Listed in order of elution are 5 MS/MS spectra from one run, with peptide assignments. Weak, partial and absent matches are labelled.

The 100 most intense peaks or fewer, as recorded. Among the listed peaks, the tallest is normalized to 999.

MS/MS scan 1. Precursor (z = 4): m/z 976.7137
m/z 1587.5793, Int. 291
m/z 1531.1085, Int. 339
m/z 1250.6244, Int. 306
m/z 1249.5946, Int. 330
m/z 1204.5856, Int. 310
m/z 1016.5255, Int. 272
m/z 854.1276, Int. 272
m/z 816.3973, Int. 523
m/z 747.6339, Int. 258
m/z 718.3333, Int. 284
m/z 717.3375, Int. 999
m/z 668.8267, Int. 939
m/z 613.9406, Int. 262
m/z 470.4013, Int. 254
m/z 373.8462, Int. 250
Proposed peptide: AQGEGHRDVC[Carbamidomethyl]LIPVSAHGTNPASAAMAGMTVVPVAC[Carbamidomethyl]DR as its M+1 isotope
Assignment confidence: 0.45
Runners-up: AQGEGHRDVC[Carbamidomethyl]LIPVSAHGTN[Deamidated]PASAAMAGMTVVPVAC[Carbamidomethyl]DR - 0.15
Deamidation and a 13C precursor both add about 1 Da.
Assigned peaks, taking the likeliest candidate: y6 (717.3375); b12^2 (668.8267); y11 (1204.5856); y9 (1016.5255)

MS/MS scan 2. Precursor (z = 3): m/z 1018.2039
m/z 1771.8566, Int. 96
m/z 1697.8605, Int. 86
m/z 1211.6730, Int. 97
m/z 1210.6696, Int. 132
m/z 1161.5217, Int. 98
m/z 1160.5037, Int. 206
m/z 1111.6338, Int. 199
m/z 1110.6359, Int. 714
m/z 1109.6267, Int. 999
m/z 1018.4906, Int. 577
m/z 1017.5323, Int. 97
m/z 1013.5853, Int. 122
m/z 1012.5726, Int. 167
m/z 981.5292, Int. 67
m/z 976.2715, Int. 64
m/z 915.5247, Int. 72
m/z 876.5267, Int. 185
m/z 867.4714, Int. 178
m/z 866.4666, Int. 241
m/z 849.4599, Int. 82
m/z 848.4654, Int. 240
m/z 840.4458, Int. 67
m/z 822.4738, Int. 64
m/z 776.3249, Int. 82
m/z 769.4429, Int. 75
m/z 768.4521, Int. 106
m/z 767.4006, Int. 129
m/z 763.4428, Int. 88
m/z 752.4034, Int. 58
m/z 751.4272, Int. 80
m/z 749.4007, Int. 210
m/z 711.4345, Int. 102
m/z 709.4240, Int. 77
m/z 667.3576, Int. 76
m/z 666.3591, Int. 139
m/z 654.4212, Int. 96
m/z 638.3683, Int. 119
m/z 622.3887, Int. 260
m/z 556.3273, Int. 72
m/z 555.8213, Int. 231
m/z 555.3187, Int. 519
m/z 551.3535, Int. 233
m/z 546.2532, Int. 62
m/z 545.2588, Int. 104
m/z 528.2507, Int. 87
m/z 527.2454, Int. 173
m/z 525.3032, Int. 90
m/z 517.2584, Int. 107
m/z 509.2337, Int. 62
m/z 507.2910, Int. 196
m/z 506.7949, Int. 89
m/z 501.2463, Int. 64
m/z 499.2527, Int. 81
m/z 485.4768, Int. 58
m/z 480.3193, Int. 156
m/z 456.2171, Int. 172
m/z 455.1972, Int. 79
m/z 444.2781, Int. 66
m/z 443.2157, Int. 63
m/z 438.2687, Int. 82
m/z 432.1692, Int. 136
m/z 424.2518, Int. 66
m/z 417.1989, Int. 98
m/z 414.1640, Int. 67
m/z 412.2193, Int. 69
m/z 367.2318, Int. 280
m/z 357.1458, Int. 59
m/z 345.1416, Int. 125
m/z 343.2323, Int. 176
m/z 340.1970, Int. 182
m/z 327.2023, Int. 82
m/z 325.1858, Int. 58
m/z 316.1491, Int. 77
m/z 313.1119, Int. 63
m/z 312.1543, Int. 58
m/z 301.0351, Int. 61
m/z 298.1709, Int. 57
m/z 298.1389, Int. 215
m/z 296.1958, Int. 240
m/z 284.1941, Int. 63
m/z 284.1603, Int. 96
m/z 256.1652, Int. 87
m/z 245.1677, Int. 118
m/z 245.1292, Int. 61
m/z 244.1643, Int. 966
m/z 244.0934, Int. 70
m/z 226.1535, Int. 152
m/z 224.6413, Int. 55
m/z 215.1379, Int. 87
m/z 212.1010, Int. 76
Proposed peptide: DSITGAPVVALAALSSGSDQTPPFGGPLTVPK as its M+2 isotope
Assignment confidence: 0.90
Runners-up: -
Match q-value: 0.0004
Source protein: PKD/Chitinase domain-containing protein (NITMOv2_3663, A0A0K2GGH1)
Residues: 103-134
Order not fixed by the main ion series: D1-I3, G5-A6, P7-V9, A10-L14, S15-Q20, P27-L28, P31-K32
Assigned peaks: y11 (1109.6267); y2 (244.1643); y11+i (1110.6359); y11^2 (555.3187); APVV internal (367.2318); PVV internal (296.1958); PVVALA internal (551.3535); y11^2+i (555.8213); b3-H2O (298.1389); y11+2i (1111.6338); y3 (343.2323); b6-H2O (527.2454); b5-H2O (456.2171); y10 (1012.5726); PVVAL internal (480.3193); y2-H2O (226.1535); SDQT internal (432.1692); y12 (1210.6696); DQT internal (345.1416); y2+i (245.1677); a6 (517.2584); y8 (768.4521); b6 (545.2588); y7 (711.4345); b4 (417.1989); y12+i (1211.6730); prec^3 (1017.5323); y18 (1771.8566); y6 (654.4212); y10^2 (506.7949); ALA internal (256.1652); IT internal (215.1379); b6-H2O+i (528.2507); ALAA internal (327.2023); y8-NH3 (751.4272); b3 (316.1491); GGP internal (212.1010); y11^2+2i (556.3273); y9 (915.5247); DQ internal (244.0934); b9 (840.4458); y4 (444.2781); VAL internal (284.1941); PF internal (245.1292); GAPV internal (325.1858)

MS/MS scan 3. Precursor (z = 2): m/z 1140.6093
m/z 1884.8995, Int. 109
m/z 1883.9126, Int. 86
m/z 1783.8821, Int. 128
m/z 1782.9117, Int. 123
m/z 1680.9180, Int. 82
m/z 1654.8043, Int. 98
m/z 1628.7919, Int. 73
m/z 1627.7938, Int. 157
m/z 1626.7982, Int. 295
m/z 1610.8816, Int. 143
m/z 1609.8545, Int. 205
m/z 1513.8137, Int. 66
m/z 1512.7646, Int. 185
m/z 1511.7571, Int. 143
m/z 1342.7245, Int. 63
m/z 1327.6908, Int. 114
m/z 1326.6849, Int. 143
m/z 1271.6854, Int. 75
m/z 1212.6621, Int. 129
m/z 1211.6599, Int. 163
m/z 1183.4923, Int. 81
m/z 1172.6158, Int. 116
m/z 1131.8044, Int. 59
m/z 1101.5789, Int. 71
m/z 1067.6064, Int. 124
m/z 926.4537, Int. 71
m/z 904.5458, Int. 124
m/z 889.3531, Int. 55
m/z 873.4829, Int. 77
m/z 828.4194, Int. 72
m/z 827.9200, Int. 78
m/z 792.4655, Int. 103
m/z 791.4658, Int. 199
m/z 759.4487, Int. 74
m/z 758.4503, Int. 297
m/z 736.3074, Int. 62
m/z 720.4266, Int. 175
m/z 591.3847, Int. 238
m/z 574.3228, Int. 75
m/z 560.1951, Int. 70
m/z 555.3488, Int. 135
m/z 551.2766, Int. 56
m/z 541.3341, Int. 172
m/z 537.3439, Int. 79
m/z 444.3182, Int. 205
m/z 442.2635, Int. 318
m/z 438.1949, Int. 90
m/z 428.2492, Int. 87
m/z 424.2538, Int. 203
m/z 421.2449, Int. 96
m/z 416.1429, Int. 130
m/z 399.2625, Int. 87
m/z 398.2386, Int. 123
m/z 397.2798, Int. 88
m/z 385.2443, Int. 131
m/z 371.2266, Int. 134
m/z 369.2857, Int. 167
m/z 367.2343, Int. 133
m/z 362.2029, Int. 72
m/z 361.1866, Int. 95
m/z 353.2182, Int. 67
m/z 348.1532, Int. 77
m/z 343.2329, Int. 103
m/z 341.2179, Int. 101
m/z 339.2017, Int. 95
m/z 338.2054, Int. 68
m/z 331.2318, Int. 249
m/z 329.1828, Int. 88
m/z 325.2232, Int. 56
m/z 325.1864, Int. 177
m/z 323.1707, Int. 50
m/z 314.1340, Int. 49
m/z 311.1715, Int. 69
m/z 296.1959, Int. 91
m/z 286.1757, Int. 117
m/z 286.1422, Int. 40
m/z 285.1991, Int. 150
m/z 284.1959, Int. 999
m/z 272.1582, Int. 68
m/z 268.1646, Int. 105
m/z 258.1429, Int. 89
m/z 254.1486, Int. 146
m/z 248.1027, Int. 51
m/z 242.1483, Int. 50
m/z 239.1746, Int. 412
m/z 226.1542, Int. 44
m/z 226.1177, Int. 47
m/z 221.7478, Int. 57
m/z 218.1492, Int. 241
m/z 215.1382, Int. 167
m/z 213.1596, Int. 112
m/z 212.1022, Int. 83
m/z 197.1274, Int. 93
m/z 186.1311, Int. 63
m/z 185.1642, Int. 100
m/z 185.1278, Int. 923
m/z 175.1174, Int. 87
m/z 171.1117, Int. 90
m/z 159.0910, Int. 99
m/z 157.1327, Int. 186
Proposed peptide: IAVITGVN[Deamidated]GQDGSYLAEFLLAK
Assignment confidence: 0.95
Runners-up: -
Mass error: -0.4 ppm
Source protein: GDP-mannose 4,6-dehydratase (MUR, A0A0K2GG12)
Residues: 7-28
Order not fixed by the main ion series: I1-A2, T5-G6, G9-Q10, G12-S13, A21-K22
Assigned peaks: b3 (284.1959); b2 (185.1278); y15 (1626.7982); y3 (331.2318); y2 (218.1492); y5 (591.3847); y4 (444.3182); y7 (791.4658); a2 (157.1327); y14+i (1512.7646); y6 (720.4266); a4 (369.2857); y11 (1211.6599); y15+i (1627.7938); b3+i (285.1991); ITG-H2O internal (254.1486); y14 (1511.7571); y12 (1326.6849); b6 (555.3488); VITG internal (371.2266); AVIT internal (385.2443); N[Deamidated]GQD internal (416.1429); y11+i (1212.6621); y8 (904.5458); y9 (1067.6064); y12+i (1327.6908); y7+i (792.4655); TGV internal (258.1429); b4 (397.2798); y18 (1883.9126); b6-H2O (537.3439); AEF internal (348.1532); y15+2i (1628.7919); ITG internal (272.1582); b2+i (186.1311)

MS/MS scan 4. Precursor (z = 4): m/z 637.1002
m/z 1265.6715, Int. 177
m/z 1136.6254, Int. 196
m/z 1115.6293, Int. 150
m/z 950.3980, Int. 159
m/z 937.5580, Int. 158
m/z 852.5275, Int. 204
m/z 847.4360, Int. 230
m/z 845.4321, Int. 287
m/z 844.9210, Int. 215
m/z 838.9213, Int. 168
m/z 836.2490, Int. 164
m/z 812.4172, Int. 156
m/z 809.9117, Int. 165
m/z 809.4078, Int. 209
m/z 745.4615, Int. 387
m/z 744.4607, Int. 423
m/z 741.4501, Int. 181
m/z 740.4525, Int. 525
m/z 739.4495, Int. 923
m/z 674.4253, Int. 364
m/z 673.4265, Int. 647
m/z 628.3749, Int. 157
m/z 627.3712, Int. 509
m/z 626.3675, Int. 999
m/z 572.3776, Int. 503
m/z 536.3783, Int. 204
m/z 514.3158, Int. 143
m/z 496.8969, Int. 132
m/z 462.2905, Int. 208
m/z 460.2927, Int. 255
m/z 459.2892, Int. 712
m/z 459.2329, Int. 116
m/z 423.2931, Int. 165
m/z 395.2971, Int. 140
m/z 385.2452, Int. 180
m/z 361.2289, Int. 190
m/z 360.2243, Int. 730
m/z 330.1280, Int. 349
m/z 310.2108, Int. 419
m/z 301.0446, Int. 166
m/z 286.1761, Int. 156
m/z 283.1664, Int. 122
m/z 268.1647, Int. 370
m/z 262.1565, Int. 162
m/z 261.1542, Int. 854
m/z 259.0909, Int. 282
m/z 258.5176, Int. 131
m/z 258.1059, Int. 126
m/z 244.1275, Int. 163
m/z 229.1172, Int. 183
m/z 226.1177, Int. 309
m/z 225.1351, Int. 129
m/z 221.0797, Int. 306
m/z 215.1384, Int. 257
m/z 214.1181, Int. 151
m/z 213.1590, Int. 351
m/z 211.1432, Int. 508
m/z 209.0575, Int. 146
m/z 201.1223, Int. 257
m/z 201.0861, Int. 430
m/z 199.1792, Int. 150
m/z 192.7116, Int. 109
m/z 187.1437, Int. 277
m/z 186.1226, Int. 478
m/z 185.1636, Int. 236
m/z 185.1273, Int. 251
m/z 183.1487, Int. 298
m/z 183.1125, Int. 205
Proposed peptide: MGKPLVIIAEEVEGEALATLVVNK + a sodium ion in place of a proton (+21.982 Da) (site open)
Assignment confidence: 0.90
Runners-up: -
Source protein: Chaperonin GroEL (groEL, A0A0K2G9S5)
Residues: 242-265
Assigned peaks: b6 (626.3675); b7 (739.4495); y2 (261.1542); y3 (360.2243); y4 (459.2892); y6 (673.4265); b7+i (740.4525); b6+i (627.3712); PL internal (211.1432); y5 (572.3776); GK internal (186.1226); AE internal (201.0861); y7 (744.4607); PLV internal (310.2108); y7+i (745.4615); LAT-H2O internal (268.1647); y6+i (674.4253); LV internal (213.1590); AEE internal (330.1280); PL-CO internal (183.1487); EE internal (259.0909); TL-CO internal (187.1437); TL internal (215.1384); EV-CO internal (201.1223); y4+i (460.2927); IA internal (185.1273); LV-CO internal (185.1636); y16^2 (847.4360); b16^2 (844.9210); b15^2 (809.4078); b9^2 (462.2905); b8 (852.5275); PLVII internal (536.3783); y11 (1136.6254); y3+i (361.2289); EV internal (229.1172); b7+2i (741.4501); ATLV internal (385.2452); y12 (1265.6715); y16-NH3^2 (838.9213); PLVI internal (423.2931); b15^2+i (809.9117); y2-NH3 (244.1275); y2+i (262.1565); b6+2i (628.3749); LAT internal (286.1761); VN internal (214.1181)

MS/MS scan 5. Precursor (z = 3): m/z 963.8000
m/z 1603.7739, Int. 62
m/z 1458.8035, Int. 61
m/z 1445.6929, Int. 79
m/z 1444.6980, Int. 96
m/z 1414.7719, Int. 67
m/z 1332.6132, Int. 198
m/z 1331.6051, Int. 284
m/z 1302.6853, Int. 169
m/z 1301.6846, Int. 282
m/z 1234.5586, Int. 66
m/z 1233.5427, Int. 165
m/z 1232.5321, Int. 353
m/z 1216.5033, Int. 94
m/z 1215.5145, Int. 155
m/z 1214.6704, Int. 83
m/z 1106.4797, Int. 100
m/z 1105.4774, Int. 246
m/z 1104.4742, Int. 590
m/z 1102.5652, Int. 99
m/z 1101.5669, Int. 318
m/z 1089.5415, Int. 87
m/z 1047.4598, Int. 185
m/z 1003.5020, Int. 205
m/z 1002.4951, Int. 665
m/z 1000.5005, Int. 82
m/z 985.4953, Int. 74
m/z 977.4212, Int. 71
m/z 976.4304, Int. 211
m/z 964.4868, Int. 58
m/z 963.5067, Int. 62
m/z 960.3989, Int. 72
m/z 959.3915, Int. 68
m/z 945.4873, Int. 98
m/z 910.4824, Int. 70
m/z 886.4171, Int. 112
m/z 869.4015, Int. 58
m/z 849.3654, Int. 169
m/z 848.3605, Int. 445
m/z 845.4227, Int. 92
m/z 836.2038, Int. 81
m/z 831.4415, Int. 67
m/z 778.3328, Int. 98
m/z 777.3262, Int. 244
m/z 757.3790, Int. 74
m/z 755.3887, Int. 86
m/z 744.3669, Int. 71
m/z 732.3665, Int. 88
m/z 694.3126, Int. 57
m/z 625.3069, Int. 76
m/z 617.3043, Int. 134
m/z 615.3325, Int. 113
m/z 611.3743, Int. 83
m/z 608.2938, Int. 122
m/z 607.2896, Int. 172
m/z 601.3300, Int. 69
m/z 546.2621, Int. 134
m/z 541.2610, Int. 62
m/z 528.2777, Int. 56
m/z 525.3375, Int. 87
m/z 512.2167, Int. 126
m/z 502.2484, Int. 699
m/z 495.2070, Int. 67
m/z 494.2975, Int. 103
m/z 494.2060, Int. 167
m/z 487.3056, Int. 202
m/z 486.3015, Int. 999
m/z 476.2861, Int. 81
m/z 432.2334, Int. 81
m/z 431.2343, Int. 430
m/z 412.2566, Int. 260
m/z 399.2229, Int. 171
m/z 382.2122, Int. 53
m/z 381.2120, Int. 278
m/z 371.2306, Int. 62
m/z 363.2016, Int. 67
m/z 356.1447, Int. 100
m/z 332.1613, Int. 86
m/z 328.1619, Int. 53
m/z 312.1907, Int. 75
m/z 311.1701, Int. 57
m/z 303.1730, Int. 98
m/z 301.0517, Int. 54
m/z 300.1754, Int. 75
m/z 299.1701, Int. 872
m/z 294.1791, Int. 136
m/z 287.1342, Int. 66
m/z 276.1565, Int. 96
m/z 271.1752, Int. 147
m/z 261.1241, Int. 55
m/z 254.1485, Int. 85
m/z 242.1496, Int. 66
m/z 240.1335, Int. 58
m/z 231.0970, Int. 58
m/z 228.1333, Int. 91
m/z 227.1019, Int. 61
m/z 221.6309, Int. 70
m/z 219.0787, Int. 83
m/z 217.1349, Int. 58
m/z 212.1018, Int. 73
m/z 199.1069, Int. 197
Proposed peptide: NALLLDDMIDTAGTIVQGAQAC[Carbamidomethyl]ADQGAR as its M+1 isotope
Assignment confidence: 0.99
Runners-up: -
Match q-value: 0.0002
Source protein: Ribose-phosphate pyrophosphokinase (prsA, A0A0K2G8Y7)
Residues: 214-241
Order not fixed by the main ion series: N1-L3, I9-T14, G26-R28
Assigned peaks: b3 (299.1701); y11 (1104.4742); y8 (848.3605); y4 (431.2343); y12 (1232.5321); y13 (1331.6051); b4 (412.2566); y11+i (1105.4774); y7 (777.3262); y9 (976.4304); y13+i (1332.6132); y10 (1047.4598); y8+i (849.3654); y12+i (1233.5427); y12-NH3 (1215.5145); a3 (271.1752); y5 (546.2621); y6 (617.3043); b8 (886.4171); y11+2i (1106.4797); y7+i (778.3328); y3 (303.1730); b14 (1444.6980); b5 (525.3375); b7 (755.3887); y4+i (432.2334); b14+i (1445.6929); b3+i (300.1754); y9-NH3+i (960.3989); y9-NH3 (959.3915); b8-NH3 (869.4015); GAQA internal (328.1619)

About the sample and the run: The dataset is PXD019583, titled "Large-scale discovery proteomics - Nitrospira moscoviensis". Sample from Nitrospira moscoviensis. The sample: run type: fraction series; strain: M-1; genome: NZ_CP011801.1; material: cells; medium: NOB mineral salts medium with nitrite; setting: membrane bioreactor, steady state; extract: soluble protein fraction, high pH reversed-phase fractionated; fraction: high pH fraction 7. Protease used: trypsin. The experiment used Q Exactive as its mass spectrometer.